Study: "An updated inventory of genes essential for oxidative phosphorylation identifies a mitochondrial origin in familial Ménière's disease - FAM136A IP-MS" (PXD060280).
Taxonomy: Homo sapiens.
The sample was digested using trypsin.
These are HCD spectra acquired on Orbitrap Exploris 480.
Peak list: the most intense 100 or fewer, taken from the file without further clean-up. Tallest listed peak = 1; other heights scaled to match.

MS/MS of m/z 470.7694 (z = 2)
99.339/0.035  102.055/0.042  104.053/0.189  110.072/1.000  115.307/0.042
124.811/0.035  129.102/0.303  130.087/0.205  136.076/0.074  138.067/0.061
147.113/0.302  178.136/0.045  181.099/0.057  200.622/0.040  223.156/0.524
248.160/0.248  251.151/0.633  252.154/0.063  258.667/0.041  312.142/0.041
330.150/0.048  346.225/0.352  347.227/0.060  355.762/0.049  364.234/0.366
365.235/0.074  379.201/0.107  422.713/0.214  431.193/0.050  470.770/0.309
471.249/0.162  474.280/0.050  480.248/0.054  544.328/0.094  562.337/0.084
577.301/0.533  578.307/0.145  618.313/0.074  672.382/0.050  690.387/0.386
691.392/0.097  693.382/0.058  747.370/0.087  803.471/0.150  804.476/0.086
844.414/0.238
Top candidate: HLIPTMTK
Confidence: 0.99
Lower-ranked matches: none
Molecular formula: C42H73N11O11S | Precursor mass error: +3.3 ppm | Bonds covered: 7 of 7 | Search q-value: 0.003 | Taxon: Homo sapiens | Observed mass: 939.524 Da | Cleavage: one end was not made by the enzyme
Labelled peaks:
- 110.072: Imm-H
- 251.151: b2
- 577.301: y5
- 223.156: a2
- 690.387: y6
- 364.234: b3
- 346.225: b3-H2O
- 470.770: precursor++
- 129.102: y1-H2O
- 147.113: y1
- 248.160: y2
- 130.087: y1-NH3
- 104.053: Imm-M
- 803.471: y7
- 578.307: y5 isotope
- 379.201: y3
- 691.392: y6 isotope
- 544.328: b5-H2O
- 804.476: y7 isotope
- 562.337: b5
- 365.235: b3 isotope
- 252.154: b2 isotope
- 347.227: b3-H2O isotope
- 693.382: b6
- 480.248: y4
- 672.382: y6-H2O
- 330.150: int(PTM)